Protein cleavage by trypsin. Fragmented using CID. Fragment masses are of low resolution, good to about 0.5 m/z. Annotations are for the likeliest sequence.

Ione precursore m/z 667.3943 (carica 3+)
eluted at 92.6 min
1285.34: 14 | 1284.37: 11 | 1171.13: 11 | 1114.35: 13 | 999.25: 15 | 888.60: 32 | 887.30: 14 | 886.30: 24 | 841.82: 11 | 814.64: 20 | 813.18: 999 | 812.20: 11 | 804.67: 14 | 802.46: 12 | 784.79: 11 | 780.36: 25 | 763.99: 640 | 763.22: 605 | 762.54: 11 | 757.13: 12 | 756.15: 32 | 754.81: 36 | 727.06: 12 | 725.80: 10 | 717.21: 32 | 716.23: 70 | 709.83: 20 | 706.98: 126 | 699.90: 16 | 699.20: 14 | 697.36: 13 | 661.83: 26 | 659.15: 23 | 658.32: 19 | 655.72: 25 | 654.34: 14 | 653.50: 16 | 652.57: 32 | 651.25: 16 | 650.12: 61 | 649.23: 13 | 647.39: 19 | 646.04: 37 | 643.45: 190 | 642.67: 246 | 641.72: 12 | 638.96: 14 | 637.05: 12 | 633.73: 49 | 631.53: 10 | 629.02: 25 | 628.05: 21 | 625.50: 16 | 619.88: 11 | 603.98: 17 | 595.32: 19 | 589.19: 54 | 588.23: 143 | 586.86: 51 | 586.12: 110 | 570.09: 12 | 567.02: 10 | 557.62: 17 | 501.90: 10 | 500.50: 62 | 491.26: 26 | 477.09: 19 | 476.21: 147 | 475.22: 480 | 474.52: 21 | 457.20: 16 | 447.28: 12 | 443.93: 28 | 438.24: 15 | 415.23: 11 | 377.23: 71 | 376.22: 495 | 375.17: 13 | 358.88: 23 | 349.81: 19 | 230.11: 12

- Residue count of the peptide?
  Number of residues: 14.

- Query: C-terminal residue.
  Residue: lysine (K).

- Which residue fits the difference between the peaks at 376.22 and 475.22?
  The observed gap, 99.00, agrees with the residue mass of valine (V), 99.07.

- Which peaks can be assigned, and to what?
  376.22: y1+ +K(tmt)
475.22: y2+ +V
588.23: y3+ +L
716.23: y4+ +Q
628.05: b4+
586.12: b9++
642.67: b10++ +L
706.98: b11++ +Q
763.22: b12++ +L
813.18: b13++ +V
491.26: b7-H2O++
633.73: b10-H2O++
377.23: y1+ isotope
476.21: y2+ isotope
589.19: y3+ isotope
717.21: y4+ isotope

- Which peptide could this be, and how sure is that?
  (tmt)-DVAIEEIDGLQLVK(tmt) - 0.99